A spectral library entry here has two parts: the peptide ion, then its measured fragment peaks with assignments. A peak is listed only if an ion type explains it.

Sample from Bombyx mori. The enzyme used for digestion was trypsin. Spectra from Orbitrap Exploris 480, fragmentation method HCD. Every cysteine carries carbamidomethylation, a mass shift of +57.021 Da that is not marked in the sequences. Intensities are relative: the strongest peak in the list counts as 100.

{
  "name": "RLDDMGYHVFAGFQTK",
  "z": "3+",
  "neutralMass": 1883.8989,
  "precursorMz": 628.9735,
  "mass_to_charge": [248.161,494.721,500.246,544.262,580.314,651.345,681.818,688.307,798.420,823.378,851.373,897.480,988.432],
  "rel_int": [17,63,24,32,23,23,22,27,40,40,100,23,15],
  "annotation": ["y2","b8(2+)","b4","b9(2+)","y5","y6","b12(2+)","b6","y7","a7","b7","y8","b8"]
}
ID confidence: confident

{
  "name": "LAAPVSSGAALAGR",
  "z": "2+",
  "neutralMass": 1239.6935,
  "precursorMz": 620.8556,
  "mass_to_charge": [141.103,157.134,169.098,169.134,175.120,185.129,197.129,256.167,284.161,416.261,493.276,528.799,615.360,702.392,789.423,888.493,985.545,1056.582],
  "rel_int": [8,18,14,45,20,44,27,8,8,8,29,5,19,29,100,28,50,10],
  "annotation": ["int(AP-CO)","a2","int(AP)","int(PV-CO)","y1","b2","int(PV)","b3","int(PVS)","y4","y11(2+)","y12(2+)","y7","y8","y9","y10","y11","y12"]
}
ID confidence: confident

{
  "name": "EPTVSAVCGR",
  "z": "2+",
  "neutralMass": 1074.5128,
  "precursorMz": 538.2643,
  "mass_to_charge": [133.043,158.093,175.119,199.108,209.093,232.142,310.140,366.179,375.146,392.172,409.210,491.241,562.278,649.311,748.379,849.427],
  "rel_int": [7,4,15,7,15,24,12,5,7,13,4,15,25,100,16,23],
  "annotation": ["Imm-C(cam)","y1-NH3","y1","a2","b2-H2O","y2","b3-H2O","y7-NH3(2+)","y3-NH3","y3","b4-H2O","y4","y5","y6","y7","y8"]
}
ID confidence: confident

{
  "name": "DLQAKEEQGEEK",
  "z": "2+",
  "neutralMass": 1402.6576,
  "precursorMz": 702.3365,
  "mass_to_charge": [147.113,172.109,200.103,200.140,201.124,229.119,242.150,258.145,276.156,339.169,357.178,387.193,428.214,462.222,488.735,524.253,572.266,579.276,579.772,588.285,590.278,644.821,667.341,685.354,693.338,693.826,719.324,814.404,830.357,848.365,958.451,976.462,999.469,1029.477,1047.498,1128.517,1157.556,1158.535,1175.552],
  "rel_int": [28,5,8,6,100,37,8,25,29,4,42,4,16,20,6,7,6,29,44,17,11,20,4,14,11,18,23,9,15,53,4,52,4,8,78,6,4,16,17],
  "annotation": ["y1","int(QA-CO)","int(QA)","int(AK)","a2","b2","int(LQ)","y2-H2O","y2","b3-H2O","b3","y3-H2O","b4","y4","y8(2+)","y9(2+)","y5-H2O","y10-H2O(2+)","y10-NH3(2+)","y10(2+)","y5","y11(2+)","b6-H2O","b6","precursor-H2O(2+)","precursor-NH3(2+)","y6","b7","y7-H2O","y7","y8-H2O","y8","b9","y9-H2O","y9","b10","y10-H2O","y10-NH3","y10"]
}
ID confidence: confident

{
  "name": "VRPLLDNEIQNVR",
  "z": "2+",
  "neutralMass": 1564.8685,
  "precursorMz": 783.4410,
  "mass_to_charge": [175.119,239.151,256.177,629.376,655.859,694.427,725.396,774.924,872.463,937.512,987.493,1100.572,1292.697,1310.710],
  "rel_int": [50,100,50,16,16,50,10,19,56,20,18,15,11,98],
  "annotation": ["y1","b2-NH3","b2","y5","y11(2+)","b6","y12-NH3(2+)","precursor-NH3(2+)","y7","b8","y8","y9","b11","y11"]
}
ID confidence: confident